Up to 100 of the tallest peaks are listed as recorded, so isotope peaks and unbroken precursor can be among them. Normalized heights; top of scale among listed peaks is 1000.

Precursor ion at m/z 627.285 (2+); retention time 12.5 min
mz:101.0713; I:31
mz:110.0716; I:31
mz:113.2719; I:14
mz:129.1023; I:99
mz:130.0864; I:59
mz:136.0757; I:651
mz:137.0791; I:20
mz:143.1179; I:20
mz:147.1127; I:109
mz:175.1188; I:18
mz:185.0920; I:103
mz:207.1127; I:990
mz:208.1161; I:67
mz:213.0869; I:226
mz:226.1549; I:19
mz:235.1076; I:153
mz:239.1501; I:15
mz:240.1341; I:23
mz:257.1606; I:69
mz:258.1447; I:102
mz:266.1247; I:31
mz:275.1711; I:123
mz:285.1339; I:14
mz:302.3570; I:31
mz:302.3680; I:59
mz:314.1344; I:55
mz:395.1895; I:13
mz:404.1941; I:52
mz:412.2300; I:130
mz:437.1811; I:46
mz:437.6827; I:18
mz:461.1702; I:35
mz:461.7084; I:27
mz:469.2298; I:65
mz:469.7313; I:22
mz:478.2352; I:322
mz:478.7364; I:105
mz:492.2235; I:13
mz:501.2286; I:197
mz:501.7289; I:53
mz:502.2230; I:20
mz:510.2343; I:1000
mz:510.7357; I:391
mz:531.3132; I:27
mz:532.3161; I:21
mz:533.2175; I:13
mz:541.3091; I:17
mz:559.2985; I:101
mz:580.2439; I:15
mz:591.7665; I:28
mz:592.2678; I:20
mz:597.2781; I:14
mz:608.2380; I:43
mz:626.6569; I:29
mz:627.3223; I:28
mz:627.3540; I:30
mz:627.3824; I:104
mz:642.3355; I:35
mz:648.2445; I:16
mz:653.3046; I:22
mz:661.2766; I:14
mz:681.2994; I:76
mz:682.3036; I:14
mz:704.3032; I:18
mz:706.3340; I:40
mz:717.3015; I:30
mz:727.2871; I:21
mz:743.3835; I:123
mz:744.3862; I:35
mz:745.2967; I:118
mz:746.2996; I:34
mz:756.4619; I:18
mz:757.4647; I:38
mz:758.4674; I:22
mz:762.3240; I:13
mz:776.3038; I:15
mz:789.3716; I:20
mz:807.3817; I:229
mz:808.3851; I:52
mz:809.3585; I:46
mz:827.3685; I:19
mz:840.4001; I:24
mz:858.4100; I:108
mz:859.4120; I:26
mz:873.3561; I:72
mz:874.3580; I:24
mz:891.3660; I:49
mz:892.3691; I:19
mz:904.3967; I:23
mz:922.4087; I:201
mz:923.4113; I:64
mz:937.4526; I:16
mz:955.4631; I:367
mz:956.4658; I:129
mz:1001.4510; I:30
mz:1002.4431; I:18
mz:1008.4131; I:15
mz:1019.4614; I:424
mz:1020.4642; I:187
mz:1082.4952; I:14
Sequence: AYPDTM(+15.99)FHQK
How sure: firm
Modified residues: oxidation on M6
Calculated monoisotopic mass: 1252.5547 Da
Matched intensity: 86%
Observed mass: 1252.555 Da
Stretches of unproven order: none
Peak assignments: y1 = 147.1127 | y2 = 275.1711 | y3 = 412.2300 | y4 = 559.2985 | y5 = 706.3340 | y6 = 807.3817 | y6^2 = 404.1941 | y7 = 922.4087 | y7^2 = 461.7084 | y8 = 1019.4614 | y8^2 = 510.2343 | y9^2 = 591.7665 | b2 = 235.1076 | y1-18 = 129.1023 | y1-17 = 130.0864 | y2-18 = 257.1606 | y2-17 = 258.1447 | y5-64 = 642.3355 | y6-64 = 743.3835 | y6-18 = 789.3716 | y6-18^2 = 395.1895 | y7-64 = 858.4100 | y7-18 = 904.3967 | y8-64 = 955.4631 | y8-18 = 1001.4510 | y8-64^2 = 478.2352 | y8-18^2 = 501.2286 | a2 = 207.1127 | internal PD-28 = 185.0920 | internal PD = 213.0869 | internal HQ = 266.1247 | internal FH = 285.1339 | internal PDT = 314.1344 | internal PDTM(+15.99) = 461.1702 | internal TM(+15.99)FH = 533.2175 | internal PDTM(+15.99)F = 608.2380 | internal PDTM(+15.99)FH = 745.2967 | immonium Q = 101.0713 | immonium H = 110.0716 | immonium Y = 136.0757 | immonium Y isotope = 137.0791 | a2 isotope = 208.1161 | y8-64^2 isotope = 478.7364 | y8-18^2 isotope = 501.7289 | y8^2 isotope = 510.7357 | y9^2 isotope = 592.2678 | y6-64 isotope = 744.3862 | internal PDTM(+15.99)FH isotope = 746.2996 | y6 isotope = 808.3851 | y7-64 isotope = 859.4120 | y7 isotope = 923.4113 | y8-64 isotope = 956.4658 | y8 isotope = 1020.4642

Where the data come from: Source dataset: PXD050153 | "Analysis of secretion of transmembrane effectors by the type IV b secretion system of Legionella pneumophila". The sample was prepared from Legionella pneumophila. Digested with trypsin. Acquired on Q Exactive with HCD.